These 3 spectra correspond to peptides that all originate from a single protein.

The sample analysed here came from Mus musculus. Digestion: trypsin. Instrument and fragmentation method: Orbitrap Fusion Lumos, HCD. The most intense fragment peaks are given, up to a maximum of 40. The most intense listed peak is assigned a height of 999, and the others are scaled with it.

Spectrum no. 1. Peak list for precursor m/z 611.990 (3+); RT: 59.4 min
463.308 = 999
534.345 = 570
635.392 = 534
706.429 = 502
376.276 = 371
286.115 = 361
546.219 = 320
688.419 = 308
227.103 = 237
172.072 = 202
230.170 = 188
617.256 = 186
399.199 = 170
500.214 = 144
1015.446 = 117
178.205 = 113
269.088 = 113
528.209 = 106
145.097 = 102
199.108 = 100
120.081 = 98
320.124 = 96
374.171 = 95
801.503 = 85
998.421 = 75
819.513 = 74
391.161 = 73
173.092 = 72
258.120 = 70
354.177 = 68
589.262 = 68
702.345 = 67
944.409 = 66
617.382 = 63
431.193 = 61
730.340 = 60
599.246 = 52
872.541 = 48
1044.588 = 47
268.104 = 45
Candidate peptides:
1. NGNLPEFGDAIATASK[TMT6plex] (very high, 99%)
Assignments: 376.276 = y1; 463.308 = y2; 534.345 = y3; 635.392 = y4; 706.429 = y5; 819.513 = y6; 172.072 = b2; 286.115 = b3; 399.199 = b4; 944.409 = b9; 1015.446 = b10; 617.382 = y4-H2O; 688.419 = y5-H2O; 801.503 = y6-H2O; 872.541 = y7-H2O; 1044.588 = y9-H2O; 268.104 = b3-H2O; 269.088 = b3-NH3; 998.421 = b10-NH3; 258.120 = a3; 145.097 = internal AT-CO; 173.092 = internal AT; 199.108 = internal PE-CO; 227.103 = internal PE; 320.124 = internal FGD; 374.171 = internal PEF; 391.161 = internal FGDA; 431.193 = internal PEFG; 546.219 = internal PEFGD; 617.256 = internal PEFGDA; 120.081 = imm(F); 230.170 = whole tag

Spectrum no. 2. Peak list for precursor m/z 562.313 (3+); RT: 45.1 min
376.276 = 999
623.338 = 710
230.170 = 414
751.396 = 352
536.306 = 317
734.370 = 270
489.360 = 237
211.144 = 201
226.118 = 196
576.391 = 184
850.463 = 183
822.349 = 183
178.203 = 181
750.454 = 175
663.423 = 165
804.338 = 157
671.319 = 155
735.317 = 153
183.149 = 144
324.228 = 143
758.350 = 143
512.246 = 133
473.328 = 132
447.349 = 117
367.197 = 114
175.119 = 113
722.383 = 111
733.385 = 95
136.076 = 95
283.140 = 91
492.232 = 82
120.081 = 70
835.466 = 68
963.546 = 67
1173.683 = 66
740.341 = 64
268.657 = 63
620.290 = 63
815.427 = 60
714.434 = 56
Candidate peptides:
1. ASAGPQPLLVQSC[Carbamidomethyl]K[TMT6plex] (very high, 99%)
Assignments: 376.276 = y1; 536.306 = y2; 268.657 = y2++; 623.338 = y3; 751.396 = y4; 850.463 = y5; 963.546 = y6; 1173.683 = y8; 512.246 = b6; 722.383 = b8; 835.466 = b9; 733.385 = y4-H2O; 734.370 = y4-NH3; 367.197 = y4-H2O++; 183.149 = internal PL-CO; 211.144 = internal PL; 226.118 = internal PQ; 283.140 = internal GPQ; 324.228 = internal PLL; 230.170 = whole tag

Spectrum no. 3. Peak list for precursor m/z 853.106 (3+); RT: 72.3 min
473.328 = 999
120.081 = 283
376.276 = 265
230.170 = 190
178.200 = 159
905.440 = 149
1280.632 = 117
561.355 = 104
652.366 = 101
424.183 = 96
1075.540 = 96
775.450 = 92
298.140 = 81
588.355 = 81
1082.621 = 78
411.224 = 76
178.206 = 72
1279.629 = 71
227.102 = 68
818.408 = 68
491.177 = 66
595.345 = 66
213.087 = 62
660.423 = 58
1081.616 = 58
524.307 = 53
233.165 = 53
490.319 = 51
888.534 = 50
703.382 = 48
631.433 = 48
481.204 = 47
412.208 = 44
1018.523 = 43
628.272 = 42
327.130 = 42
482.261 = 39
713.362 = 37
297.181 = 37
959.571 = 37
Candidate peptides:
1. IPEALAGPPNDFGLFLSDDDPK[TMT6plex] (very high, 99%)
Assignments: 376.276 = y1; 473.328 = y2; 588.355 = y3; 703.382 = y4; 818.408 = y5; 905.440 = y6; 1018.523 = y7; 411.224 = b4; 524.307 = b5; 595.345 = b6; 652.366 = b7; 1075.540 = b11; 1279.629 = b13; 213.087 = internal DP; 227.102 = internal PE; 298.140 = internal PEA; 327.130 = internal PND; 424.183 = internal PPND; 482.261 = internal PEALA; 628.272 = internal PPNDFG; 120.081 = imm(F); 230.170 = whole tag

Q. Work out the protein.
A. Talin-1 (Tln1, P26039).